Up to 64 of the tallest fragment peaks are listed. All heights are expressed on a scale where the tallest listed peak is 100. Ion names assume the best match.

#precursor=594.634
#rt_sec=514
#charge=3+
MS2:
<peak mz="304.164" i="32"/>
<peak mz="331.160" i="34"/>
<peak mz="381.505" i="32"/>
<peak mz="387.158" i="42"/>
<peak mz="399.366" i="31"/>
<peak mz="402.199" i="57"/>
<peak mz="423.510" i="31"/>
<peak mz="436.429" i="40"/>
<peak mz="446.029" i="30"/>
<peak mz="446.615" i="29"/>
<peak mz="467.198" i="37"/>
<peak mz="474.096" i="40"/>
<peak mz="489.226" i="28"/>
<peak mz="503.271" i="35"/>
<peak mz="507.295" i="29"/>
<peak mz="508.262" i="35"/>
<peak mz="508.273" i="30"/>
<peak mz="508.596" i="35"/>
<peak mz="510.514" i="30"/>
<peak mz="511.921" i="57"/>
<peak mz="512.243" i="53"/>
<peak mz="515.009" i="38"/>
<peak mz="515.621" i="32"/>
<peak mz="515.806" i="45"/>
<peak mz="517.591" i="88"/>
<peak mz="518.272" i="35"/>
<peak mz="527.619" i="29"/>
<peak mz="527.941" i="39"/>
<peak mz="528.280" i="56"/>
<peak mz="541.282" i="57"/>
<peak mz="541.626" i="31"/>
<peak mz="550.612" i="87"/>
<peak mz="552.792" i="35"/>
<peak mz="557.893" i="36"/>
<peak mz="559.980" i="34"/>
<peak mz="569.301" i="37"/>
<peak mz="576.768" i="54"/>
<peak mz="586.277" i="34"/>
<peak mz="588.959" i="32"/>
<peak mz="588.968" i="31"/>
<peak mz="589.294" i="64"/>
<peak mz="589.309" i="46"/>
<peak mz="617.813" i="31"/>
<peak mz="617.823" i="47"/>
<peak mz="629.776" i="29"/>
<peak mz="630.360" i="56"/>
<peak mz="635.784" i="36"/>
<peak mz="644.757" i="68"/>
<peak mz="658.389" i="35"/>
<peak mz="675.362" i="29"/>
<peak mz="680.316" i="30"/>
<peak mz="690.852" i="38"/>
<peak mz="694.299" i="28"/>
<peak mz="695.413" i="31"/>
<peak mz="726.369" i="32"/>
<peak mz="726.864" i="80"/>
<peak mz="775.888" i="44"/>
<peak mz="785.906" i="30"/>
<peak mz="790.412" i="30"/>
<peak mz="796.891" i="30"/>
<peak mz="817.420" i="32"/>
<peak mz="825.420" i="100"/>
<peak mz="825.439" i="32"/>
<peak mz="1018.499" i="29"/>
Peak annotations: 630.360 [y_6], 508.273 [y_9++], 690.852 [y_12++], 726.369 [y_13++], 790.412 [y_14++], 331.160 [b_3], 402.199 [b_4], 680.316 [b_6], 512.243 [b_9++], 576.768 [b_10++], 775.888 [b_14++], 825.420 [b_15++], 588.959 [precursor-NH3+++], 589.294 [precursor-NH3+++ 13C]
Best candidate: SDKAFMSKQEGNKVVN (prob. 99%)
Molecular formula: C75H124N22O26S
Calculated monoisotopic mass: 1780.8778 Da
Residues the ladder does not order: S1-D2, F5-M6, K8-Q9, G11-V14

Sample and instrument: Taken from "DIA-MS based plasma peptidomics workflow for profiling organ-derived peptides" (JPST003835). The origin of the sample is Mus musculus. Conditions of this sample: material: kidney; extract: endogenous peptide extract. Protease digestion: not performed. Acquisition was done on timsTOF HT.